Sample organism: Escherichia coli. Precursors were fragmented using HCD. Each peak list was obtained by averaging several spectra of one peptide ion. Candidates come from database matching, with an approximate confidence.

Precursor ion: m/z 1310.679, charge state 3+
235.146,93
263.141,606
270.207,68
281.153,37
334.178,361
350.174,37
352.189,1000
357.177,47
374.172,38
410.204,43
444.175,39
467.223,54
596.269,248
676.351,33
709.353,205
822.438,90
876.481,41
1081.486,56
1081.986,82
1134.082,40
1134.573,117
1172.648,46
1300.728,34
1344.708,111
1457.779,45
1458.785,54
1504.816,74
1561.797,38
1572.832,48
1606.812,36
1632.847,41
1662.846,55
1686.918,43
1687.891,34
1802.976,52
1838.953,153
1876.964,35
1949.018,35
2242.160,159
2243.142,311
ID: FSETAPATLKSVNDVKADEQILDIGDASAQELAEILK, toss-up, 60%; or another sequence or form, toss-up, 40%
Annotation:
1172.648 y11
1344.708 y13
1457.779 y14
1572.832 y15
2242.160 y21
1458.785 b28++
2243.142 y21 isotope